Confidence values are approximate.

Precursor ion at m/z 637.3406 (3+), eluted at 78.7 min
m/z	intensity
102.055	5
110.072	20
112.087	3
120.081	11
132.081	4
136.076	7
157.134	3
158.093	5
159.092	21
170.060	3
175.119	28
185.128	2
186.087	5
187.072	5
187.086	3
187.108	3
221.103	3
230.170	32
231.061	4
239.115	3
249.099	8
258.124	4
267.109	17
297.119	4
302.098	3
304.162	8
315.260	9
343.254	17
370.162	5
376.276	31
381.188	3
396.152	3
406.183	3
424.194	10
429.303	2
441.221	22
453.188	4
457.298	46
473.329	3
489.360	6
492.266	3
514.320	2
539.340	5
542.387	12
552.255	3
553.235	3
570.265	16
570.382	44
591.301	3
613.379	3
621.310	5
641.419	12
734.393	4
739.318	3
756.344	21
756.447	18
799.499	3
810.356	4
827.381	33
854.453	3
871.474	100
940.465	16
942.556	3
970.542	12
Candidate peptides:
1. (+229.16)-INLADDVLAWEHER | 99%
Precursor error: +5.4 ppm
Matched intensity: 83%
Backbone bonds with an ion: 13 of 13
From protein: BOS complex subunit NCLN (Ncln, Q8VCM8)
Protein's organism: Mus musculus
Precursor neutral mass: 1909.000 Da
Order not shown by the fragments: none
Peak assignments:
Imm-E	102.055
Imm-H	110.072
Imm-R-NH3	112.087
internal-LA-CO	157.134
y1-NH3	158.093
Imm-W	159.092
y1	175.119
internal-LA	185.128
internal-AD	187.072
whole tag	230.170
internal-DD	231.061
internal-EH-CO	239.115
internal-EH-H2O	249.099
internal-AW	258.124
internal-EH	267.109
internal-ADD	302.098
y2	304.162
a1	315.260
b1	343.254
y5-NH3++	370.162
internal-EHE	396.152
y3-NH3	424.194
a2	429.303
y3	441.221
internal-WEH	453.188
b2	457.298
a3	542.387
y4-H2O	552.255
y4-NH3	553.235
y4	570.265
b3	570.382
b4	641.419
y5-NH3	739.318
y5	756.344
b5	756.447
y6-NH3	810.356
y6	827.381
b6-NH3	854.453
b6	871.474
y7	940.465
b7	970.542

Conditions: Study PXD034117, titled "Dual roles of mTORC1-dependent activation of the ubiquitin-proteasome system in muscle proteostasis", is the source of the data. Sample origin: Mus musculus. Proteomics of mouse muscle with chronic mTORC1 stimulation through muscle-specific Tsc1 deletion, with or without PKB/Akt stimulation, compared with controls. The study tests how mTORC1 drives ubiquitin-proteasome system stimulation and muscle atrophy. Sample conditions: material: skeletal muscle. Digestion of the proteins employed trypsin. Spectra from Q Exactive HF.